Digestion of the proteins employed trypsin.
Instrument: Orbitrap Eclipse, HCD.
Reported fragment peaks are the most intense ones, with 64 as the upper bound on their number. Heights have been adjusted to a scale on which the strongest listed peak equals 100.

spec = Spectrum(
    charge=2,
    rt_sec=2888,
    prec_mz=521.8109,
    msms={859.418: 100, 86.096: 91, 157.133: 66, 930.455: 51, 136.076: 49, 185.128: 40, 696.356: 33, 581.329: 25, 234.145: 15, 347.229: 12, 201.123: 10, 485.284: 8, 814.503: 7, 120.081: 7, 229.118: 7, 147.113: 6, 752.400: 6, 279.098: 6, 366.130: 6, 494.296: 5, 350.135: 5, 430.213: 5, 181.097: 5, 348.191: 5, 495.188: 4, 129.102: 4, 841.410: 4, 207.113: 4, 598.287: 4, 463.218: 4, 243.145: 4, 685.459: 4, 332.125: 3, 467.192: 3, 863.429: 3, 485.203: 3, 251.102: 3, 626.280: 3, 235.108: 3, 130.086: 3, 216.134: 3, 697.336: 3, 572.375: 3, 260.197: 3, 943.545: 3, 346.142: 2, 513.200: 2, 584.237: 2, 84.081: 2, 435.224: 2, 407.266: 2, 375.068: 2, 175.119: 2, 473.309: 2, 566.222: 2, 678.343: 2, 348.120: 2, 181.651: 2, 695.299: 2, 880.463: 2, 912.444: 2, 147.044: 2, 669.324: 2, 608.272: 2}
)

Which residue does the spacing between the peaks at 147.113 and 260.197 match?
A gap of 113.084 fits leucine or isoleucine (L/I), residue mass 113.084.

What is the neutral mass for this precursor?
Neutral mass: 1041.607 Da; formula: (m/z − 1.00728) × 2.

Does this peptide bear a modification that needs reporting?
No.

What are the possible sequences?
{"VEELVNVLK": 0.99}

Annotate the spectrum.
imm. K-NH3	84.081
imm. L/I	86.096
y1-H2O	129.102
y1-NH3	130.086
y1	147.113
a2	201.123
b2	229.118
y2	260.197
y4	473.309
y5	572.375
y6	685.459
y7	814.503
y8	943.545
Likely interfering peptide: LAYDSFLSK (2+), giving b2 185.128, y2 234.145, y3 347.229, b3 348.191, b4 463.218, y4 494.296, y5 581.329, y6 696.356, y7 859.418, y8 930.455